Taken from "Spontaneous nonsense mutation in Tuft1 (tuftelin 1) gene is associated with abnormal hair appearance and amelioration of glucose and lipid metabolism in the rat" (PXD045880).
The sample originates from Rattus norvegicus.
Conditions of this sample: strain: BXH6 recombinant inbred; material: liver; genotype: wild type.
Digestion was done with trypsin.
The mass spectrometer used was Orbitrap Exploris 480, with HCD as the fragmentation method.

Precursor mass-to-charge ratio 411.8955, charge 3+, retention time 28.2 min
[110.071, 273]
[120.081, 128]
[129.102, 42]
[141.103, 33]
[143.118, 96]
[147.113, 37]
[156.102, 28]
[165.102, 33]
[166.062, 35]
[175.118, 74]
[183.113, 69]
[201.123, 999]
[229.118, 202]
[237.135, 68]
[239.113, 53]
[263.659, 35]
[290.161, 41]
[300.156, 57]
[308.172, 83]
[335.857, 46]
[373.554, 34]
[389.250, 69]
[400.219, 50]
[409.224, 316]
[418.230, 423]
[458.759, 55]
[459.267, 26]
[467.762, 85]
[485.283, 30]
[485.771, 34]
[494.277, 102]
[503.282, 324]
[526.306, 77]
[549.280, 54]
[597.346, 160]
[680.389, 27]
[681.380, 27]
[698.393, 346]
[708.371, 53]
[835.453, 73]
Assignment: DLAVHTAHTLR (prob. 99%)
Monoisotopic mass: 1232.6626 Da
Intensity explained: 84%
Bonds covered: 9 of 10
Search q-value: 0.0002
Protein: Alanyl-tRNA editing protein Aarsd1 (Aarsd1, Q5XI97)
Measured neutral mass: 1232.665 Da
Order taken from the database: T9-L10
Peak assignments: 110.071 [imm. H], 175.118 [y1], 201.123 [a2], 229.118 [b2], 237.135 [VH internal], 239.113 [HT internal], 263.659 [y4^2], 300.156 [b3], 308.172 [AVH internal], 335.857 [y9^3], 373.554 [y10^3], 389.250 [y3], 409.224 [y7-18^2], 418.230 [y7^2], 458.759 [y8-18^2], 467.762 [y8^2], 494.277 [y9-18^2], 503.282 [y9^2], 526.306 [y4], 597.346 [y5], 680.389 [y6-18], 698.393 [y6], 708.371 [b7], 835.453 [y7]